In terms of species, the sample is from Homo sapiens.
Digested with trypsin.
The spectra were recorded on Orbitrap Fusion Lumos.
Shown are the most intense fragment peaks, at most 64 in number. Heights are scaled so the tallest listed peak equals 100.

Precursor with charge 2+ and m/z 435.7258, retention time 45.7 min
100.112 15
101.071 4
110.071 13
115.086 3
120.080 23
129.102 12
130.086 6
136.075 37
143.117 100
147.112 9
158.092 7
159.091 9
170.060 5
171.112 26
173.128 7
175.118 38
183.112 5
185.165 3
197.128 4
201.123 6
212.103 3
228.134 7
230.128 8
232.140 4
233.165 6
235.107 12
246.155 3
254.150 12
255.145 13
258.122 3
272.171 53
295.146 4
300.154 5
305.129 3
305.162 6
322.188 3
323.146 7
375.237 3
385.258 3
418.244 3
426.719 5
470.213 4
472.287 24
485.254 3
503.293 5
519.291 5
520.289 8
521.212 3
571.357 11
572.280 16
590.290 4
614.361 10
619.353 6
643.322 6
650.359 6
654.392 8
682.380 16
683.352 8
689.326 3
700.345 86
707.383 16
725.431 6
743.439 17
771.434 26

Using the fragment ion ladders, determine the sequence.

The 2+ precursor at m/z 435.7258 corresponds to a neutral mass of 869.437 Da.

y fragments, read from the C-terminus, starting with one water and one proton (19.018):
y1 175.118: +156.100 = R
y2 322.188: +147.070 = F
y3 485.254: +163.066 = Y
y4 572.280: +87.026 = S
y5 643.322: +71.042 = A
y6 700.345: +57.023 = G
Last y -> MH+ (whole peptide): 170.10 = a gap (could be A + V, or G + L/I, in either order)

b series (read from the N-terminus; start 1.007, a proton):
b2 171.112: +170.105 = a gap (could be A + V, or G + L/I, in either order)
b3 228.134: +57.022 = G

From these steps alone: (170.105 Da)GASYFR.

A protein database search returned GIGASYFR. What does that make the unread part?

170.105: GI, 170.106 by calculation
The peptide's calculated mass is 869.440 Da.

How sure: firm
Annotated peaks: 143.117 a2, 700.345 y6, 175.118 y1, 136.075 immonium Y, 171.112 b2, 120.080 immonium F, 572.280 y4, 158.092 y1-NH3, 228.134 b3, 643.322 y5, 305.162 y2-NH3, 426.719 precursor-H2O++, 485.254 y3, 322.188 y2